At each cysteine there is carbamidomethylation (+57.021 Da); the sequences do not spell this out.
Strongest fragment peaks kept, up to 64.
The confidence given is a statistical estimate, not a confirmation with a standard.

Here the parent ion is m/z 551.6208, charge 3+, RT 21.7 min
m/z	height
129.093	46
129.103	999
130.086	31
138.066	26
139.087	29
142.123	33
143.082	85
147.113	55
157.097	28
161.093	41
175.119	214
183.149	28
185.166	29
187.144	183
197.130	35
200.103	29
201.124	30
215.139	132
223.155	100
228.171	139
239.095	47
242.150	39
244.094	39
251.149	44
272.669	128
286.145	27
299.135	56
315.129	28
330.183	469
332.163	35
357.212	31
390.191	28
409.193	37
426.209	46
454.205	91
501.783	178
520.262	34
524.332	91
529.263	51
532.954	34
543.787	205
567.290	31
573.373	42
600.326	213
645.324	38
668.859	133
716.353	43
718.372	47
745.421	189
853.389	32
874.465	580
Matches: {"GGTTHIVNVDDRVNR": "90%"}
Calculated mass: 1651.8390 Da | Precursor error: +0.9 ppm | Intensity explained: 29% | Cleavages seen: 6 of 14 | Order taken from the database: G1-T4, V7-D10, R12-N14
Annotation:
mz,ion
175.119,y1
272.669,y4 2+
299.135,b4-H2O
330.183,y5 2+
426.209,a5
454.205,b5
543.787,y9 2+
567.290,b6
600.326,y10 2+
668.859,y11 2+

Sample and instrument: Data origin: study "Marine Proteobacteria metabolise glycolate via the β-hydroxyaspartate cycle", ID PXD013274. Derived from Paracoccus denitrificans PD1222. The sample: strain: PD1222; material: cells; time: mid-exponential phase; extract: SDS lysate, tryptic peptides (SP3). For digestion, trypsin was used. Mass spectrometer used: Q Exactive.